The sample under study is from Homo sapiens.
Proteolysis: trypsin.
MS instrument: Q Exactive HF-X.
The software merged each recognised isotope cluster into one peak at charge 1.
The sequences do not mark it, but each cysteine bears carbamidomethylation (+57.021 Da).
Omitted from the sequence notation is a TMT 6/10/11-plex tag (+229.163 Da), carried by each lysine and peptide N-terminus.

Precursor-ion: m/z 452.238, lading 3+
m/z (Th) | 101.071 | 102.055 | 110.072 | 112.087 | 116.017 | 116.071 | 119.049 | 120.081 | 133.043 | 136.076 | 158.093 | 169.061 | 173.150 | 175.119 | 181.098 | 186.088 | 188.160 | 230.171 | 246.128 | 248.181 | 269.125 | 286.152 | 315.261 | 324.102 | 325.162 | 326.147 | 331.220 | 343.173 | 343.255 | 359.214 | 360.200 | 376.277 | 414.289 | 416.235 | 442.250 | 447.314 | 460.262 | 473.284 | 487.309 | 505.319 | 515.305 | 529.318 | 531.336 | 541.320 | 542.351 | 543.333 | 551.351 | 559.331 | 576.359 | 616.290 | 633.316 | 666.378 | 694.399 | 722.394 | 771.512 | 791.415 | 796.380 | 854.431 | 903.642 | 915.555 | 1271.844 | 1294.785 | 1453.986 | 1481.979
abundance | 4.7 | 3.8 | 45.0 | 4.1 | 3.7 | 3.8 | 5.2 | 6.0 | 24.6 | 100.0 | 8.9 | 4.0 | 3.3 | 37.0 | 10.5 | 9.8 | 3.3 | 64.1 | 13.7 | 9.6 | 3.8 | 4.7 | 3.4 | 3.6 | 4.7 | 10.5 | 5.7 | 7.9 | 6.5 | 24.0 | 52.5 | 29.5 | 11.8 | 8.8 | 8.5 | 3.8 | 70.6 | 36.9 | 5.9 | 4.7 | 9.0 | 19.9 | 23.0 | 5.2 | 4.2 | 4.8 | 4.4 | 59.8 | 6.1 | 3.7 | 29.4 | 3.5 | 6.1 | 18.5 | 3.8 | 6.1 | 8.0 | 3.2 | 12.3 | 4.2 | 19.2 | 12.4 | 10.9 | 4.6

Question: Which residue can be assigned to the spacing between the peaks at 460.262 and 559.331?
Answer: That is a gap of 99.069, so it matches valine (V) (residue mass 99.068).

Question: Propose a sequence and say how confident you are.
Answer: ETVYCIGQR
Confidence in the match: 99%

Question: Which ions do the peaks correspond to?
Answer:
136.076,imm(Y)
460.262,b2
230.171,cleaved tag
559.331,b3
360.200,y3
175.119,y1
473.284,y4
633.316,y5
133.043,imm(C(cam))
359.214,b1
531.336,a3
722.394,b4
186.088,int GQ
158.093,y1-NH3
442.250,b2-H2O
796.380,y6
343.173,y3-NH3
694.399,a4
331.220,a1
541.320,b3-H2O
101.071,imm(Q)
286.152,y2-NH3
112.087,imm(R-NH3)
102.055,imm(E)
616.290,y5-NH3
324.102,int YC